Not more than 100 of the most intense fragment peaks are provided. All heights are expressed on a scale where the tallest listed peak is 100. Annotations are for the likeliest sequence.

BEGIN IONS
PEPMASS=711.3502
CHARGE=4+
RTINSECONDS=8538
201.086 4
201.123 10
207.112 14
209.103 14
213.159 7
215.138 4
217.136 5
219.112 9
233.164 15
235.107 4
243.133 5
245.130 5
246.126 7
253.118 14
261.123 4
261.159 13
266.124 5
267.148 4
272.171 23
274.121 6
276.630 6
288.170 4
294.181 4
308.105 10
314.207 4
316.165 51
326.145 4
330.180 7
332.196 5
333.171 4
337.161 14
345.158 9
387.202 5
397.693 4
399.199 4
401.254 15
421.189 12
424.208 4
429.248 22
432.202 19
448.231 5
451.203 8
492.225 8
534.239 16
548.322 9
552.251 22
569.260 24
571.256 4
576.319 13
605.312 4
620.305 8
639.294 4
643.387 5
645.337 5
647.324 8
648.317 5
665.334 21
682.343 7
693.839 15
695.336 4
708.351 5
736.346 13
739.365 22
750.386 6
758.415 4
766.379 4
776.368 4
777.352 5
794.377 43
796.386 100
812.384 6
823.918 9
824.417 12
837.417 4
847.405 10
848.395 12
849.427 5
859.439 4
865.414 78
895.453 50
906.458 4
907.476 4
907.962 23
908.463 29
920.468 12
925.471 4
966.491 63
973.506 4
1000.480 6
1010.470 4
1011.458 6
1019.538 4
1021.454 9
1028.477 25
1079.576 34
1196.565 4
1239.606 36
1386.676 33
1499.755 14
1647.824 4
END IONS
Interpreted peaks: [(272.171, "y2"), (432.202, "y3"), (569.260, "y4"), (682.343, "y5"), (739.365, "y6"), (796.386, "y7"), (895.453, "y8"), (448.231, "y8 2+"), (966.491, "y9"), (1079.576, "y10"), (1239.606, "y11"), (620.305, "y11 2+"), (1386.676, "y12"), (693.839, "y12 2+"), (1499.755, "y13"), (750.386, "y13 2+"), (823.918, "y14 2+"), (859.439, "y15 2+"), (907.962, "y16 2+"), (209.103, "b2"), (337.161, "b3"), (451.203, "b4"), (552.251, "b5"), (276.630, "b5 2+"), (665.334, "b6"), (333.171, "b6 2+"), (794.377, "b7"), (397.693, "b7 2+"), (865.414, "b8"), (1028.477, "b9"), (1196.565, "b11"), (534.239, "b5-H2O"), (647.324, "b6-H2O"), (776.368, "b7-H2O"), (777.352, "b7-NH3"), (847.405, "b8-H2O"), (848.395, "b8-NH3"), (424.208, "b8-H2O 2+"), (1010.470, "b9-H2O"), (1011.458, "b9-NH3"), (766.379, "a7"), (837.417, "a8"), (1000.480, "a9"), (201.086, "int EA"), (207.112, "int AY-CO"), (215.138, "int TL"), (219.112, "int AF"), (233.164, "int FL-CO"), (235.107, "int AY"), (243.133, "int LE"), (246.126, "int C[+57.0215]L-CO"), (261.123, "int YP"), (261.159, "int FL"), (266.124, "int HQ"), (274.121, "int C[+57.0215]L"), (308.105, "int FC[+57.0215]"), (316.165, "int PAF"), (332.196, "int AFL"), (345.158, "int C[+57.0215]LA"), (421.189, "int LFC[+57.0215]"), (429.248, "int PAFL"), (492.225, "int FC[+57.0215]LA"), (576.319, "int PAFLF"), (736.346, "int PAFLFC[+57.0215]"), (824.417, "y14 2+ M+1"), (908.463, "y16 2+ M+1")]
Peptide candidates: {"AHQNTLEAYPAFLFC[+57.0215]LAVGGLHC[+57.0215]PR": "99%"}
Modified residues: carbamidomethylation on C15 and carbamidomethylation on C23
Precursor error: -4.4 ppm
Explained intensity: 85%
Cleavages seen: 22 of 24
From protein: Glutathione S-transferase 3, mitochondrial (mgst3a, A0A8C4FA87)
Residues: 170-194

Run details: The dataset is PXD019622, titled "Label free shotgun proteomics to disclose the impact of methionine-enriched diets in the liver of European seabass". The sample comes from Dicentrarchus labrax. Conditions of this sample: material: liver; time: 85 days of feeding. Digestion was done with trypsin. Measured on Q Exactive.